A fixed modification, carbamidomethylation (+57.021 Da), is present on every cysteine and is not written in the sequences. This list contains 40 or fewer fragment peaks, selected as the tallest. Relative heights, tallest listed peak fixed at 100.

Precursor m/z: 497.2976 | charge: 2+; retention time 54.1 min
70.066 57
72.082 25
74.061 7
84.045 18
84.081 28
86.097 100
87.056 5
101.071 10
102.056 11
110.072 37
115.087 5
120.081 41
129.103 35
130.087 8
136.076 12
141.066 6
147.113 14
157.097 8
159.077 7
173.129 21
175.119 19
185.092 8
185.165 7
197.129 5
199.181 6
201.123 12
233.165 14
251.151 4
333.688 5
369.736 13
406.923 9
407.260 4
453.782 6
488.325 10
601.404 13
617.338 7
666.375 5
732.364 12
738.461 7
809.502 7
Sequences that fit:
#1 SPAHLSLIR (99%)
Chemical formula: C44H76N14O12
Mass error: +4.0 ppm
Explained intensity: 51%
Protein: Signal recognition particle subunit SRP72 (SRP72, O76094)
Observed mass: 992.581 Da
Order not shown by the fragments: S6-I8
Fragment assignments: 70.07 -> imm. P, 86.10 -> imm. L/I, 110.07 -> imm. H, 157.10 -> a2, 173.13 -> int(LS-28), 175.12 -> y1, 185.09 -> b2, 201.12 -> int(LS), 251.15 -> int(HL), 369.74 -> y6^2+, 453.78 -> y8^2+, 488.33 -> y4, 601.40 -> y5, 738.46 -> y6, 809.50 -> y7

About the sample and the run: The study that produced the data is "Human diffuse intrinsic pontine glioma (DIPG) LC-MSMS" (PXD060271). The sample was sourced from Homo sapiens. Digest: trypsin. Fragment spectra were generated by HCD and measured on Q Exactive HF.